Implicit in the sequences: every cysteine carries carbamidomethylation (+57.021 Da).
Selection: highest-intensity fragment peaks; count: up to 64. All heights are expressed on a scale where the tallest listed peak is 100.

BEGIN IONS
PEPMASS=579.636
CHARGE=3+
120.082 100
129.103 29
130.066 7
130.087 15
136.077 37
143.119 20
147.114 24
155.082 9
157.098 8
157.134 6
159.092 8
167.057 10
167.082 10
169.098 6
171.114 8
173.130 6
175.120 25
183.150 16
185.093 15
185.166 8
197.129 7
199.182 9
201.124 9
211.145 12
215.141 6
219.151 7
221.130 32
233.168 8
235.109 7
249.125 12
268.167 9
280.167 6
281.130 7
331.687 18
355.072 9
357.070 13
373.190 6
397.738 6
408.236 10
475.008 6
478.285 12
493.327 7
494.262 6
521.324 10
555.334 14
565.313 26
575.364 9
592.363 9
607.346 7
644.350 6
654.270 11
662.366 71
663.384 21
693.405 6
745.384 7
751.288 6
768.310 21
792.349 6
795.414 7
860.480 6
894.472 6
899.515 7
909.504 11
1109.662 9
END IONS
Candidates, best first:
1. GLPSLSYDELPSFVGR (highly likely)
Calculated monoisotopic mass: 1735.8781 Da; Explained intensity: 38%; Backbone bonds with an ion: 6 of 15; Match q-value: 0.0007; Observed mass: 1735.886 Da; Residues whose order the peaks leave open: G1-L2, S4-L10, F13-G15
Explained peaks: F immonium (120.082), y6 (662.366), Y immonium (136.077), y5 (565.313), y1 (175.120), a2 (143.119), y6(2+) (331.687), y4 (478.285), b3 (268.167), b2 (171.114), y6-H2O (644.350)

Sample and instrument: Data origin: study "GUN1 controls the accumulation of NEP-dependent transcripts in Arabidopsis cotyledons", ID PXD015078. This sample is of Arabidopsis thaliana origin. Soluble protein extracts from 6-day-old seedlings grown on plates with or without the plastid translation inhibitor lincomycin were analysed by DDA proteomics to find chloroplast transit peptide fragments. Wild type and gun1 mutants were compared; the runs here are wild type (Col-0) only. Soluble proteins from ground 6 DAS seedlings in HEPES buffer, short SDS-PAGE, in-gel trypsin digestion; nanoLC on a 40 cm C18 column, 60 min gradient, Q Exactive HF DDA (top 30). Sample conditions: strain: Col-0; genotype: wild type; material: seedlings (cotyledons); treatment: lincomycin; time: 6 days after sowing; extract: soluble protein fraction. Digestion of the proteins employed trypsin.